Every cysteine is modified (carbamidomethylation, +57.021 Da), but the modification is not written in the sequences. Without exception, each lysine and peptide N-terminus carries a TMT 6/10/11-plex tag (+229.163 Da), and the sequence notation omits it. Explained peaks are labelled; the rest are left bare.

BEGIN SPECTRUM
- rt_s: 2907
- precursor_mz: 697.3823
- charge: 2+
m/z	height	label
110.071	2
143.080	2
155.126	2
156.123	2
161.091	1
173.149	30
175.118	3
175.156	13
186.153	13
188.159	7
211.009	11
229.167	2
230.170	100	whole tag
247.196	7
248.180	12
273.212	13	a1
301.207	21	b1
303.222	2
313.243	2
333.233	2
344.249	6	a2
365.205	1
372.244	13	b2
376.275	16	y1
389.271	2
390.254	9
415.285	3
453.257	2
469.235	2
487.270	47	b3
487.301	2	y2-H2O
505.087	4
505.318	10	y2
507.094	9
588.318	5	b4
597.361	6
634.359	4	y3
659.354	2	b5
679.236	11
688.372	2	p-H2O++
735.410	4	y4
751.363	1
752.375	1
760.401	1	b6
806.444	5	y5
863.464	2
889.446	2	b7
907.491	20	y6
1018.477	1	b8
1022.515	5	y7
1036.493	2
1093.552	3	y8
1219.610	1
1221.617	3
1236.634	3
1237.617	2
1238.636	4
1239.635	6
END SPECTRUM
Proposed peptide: AAN(deam)TATEEK, probability 0.99
Mods: deamidation on N3; Monoisotopic mass: 1392.7502 Da; Mass error: -0.1 ppm; Intensity explained: 60%; Cleavages seen: 8 of 8; From protein: Protein ELYS (AHCTF1, Q8WYP5); Position in protein: 1617-1625; Order taken from the database: none

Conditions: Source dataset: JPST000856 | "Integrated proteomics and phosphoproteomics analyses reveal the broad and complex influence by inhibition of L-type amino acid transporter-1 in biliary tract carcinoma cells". organism=Homo sapiens. Recorded for this sample: strain: KKU-055; material: biliary tract cancer cells; extract: whole proteome. Proteins were subjected to digestion with trypsin. The instrument was Q Exactive.